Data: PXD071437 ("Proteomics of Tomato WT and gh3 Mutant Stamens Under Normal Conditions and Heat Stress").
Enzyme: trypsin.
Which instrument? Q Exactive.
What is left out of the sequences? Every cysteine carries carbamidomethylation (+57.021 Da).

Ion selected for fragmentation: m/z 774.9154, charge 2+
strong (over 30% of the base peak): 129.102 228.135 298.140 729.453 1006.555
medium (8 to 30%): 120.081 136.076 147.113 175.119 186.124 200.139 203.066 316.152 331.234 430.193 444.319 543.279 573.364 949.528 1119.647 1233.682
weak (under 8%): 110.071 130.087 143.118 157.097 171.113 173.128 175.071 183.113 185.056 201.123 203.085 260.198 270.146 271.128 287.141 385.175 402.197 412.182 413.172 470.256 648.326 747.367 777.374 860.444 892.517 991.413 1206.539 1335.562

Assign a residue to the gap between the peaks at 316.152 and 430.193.
The step is 114.041; asparagine (N) has residue mass 114.043 and matches it.

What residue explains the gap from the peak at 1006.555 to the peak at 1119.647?
gap=113.092; residue=leucine or isoleucine (L/I); residue mass=113.084

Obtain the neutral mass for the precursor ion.
Subtract 1.00728 from the m/z and multiply the result by 2: 1547.816 Da.

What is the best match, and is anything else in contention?
#1 DSLNLGGYGVELALK | near certain

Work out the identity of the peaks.
y1	147.113
y2	260.198
y3	331.234
y4	444.319
y5	573.364
y7	729.453
y8	892.517
y9	949.528
y10	1006.555
y11	1119.647
y12	1233.682
b2	203.066
b3	316.152
b4	430.193
b5	543.279
y1-H2O	129.102
y1-NH3	130.087
b2-H2O	185.056
b3-H2O	298.140
b4-H2O	412.182
b4-NH3	413.172
a2	175.071
a4	402.197
int LG-CO	143.118
int GV	157.097
int LG	171.113
int SL-CO	173.128
int SL-H2O	183.113
int LN-CO	200.139
int SL	201.123
int LN	228.135
immonium Y	136.076